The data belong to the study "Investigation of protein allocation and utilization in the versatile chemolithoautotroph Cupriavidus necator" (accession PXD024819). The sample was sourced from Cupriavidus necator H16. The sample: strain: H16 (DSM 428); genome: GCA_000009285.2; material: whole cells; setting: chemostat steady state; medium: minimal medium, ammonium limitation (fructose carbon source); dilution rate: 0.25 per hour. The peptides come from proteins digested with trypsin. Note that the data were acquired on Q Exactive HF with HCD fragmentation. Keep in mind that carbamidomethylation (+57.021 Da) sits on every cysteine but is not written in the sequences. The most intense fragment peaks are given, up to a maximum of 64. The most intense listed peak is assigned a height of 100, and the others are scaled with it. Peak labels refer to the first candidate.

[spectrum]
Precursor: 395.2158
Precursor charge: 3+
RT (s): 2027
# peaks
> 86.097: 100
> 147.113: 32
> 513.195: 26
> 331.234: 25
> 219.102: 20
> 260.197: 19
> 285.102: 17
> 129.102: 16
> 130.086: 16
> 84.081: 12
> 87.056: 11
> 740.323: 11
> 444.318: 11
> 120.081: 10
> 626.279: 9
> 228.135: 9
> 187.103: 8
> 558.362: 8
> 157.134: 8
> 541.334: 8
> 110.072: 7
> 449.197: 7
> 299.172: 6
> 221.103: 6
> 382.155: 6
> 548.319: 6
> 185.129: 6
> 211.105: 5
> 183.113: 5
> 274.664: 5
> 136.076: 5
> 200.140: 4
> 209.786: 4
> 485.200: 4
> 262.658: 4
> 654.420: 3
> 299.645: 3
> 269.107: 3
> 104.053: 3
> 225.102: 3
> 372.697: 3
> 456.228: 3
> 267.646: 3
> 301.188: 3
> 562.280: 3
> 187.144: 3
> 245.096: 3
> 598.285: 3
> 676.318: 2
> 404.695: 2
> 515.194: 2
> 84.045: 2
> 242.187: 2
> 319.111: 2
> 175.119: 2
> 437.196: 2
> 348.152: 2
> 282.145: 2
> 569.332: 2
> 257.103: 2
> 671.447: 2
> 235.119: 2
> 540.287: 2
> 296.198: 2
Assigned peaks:
* 147.113 = y1
* 260.197 = y2
* 331.234 = y3
* 444.318 = y4
* 558.362 = y5
* 671.447 = y6
* 285.102 = b2
* 382.155 = b3
* 513.195 = b4
* 257.103 = b4^2+
* 626.279 = b5
* 740.323 = b6
* 129.102 = y1-18
* 130.086 = y1-17
* 242.187 = y2-18
* 541.334 = y5-17
* 654.420 = y6-17
* 221.103 = b2-64
* 449.197 = b4-64
* 562.280 = b5-64
* 485.200 = a4
* 598.285 = a5
* 157.134 = IA-28 internal
* 185.129 = IA internal
* 200.140 = LN-28 internal
* 228.135 = LN internal
* 235.119 = HP internal
* 299.172 = NIA internal
* 456.228 = PMLN internal
* 84.081 = immonium K-17
* 86.097 = immonium L/I
* 87.056 = immonium N
* 104.053 = immonium M
* 110.072 = immonium H
Best hit: M[Oxidation]HPMLNIAIK (0.98)
Mods: oxidation on M1
Theoretical neutral mass: 1182.6253 Da
Precursor mass error: +0.2 ppm
Bonds covered: 8 of 9
Observed mass: 1182.626 Da
Order not shown by the fragments: M1-H2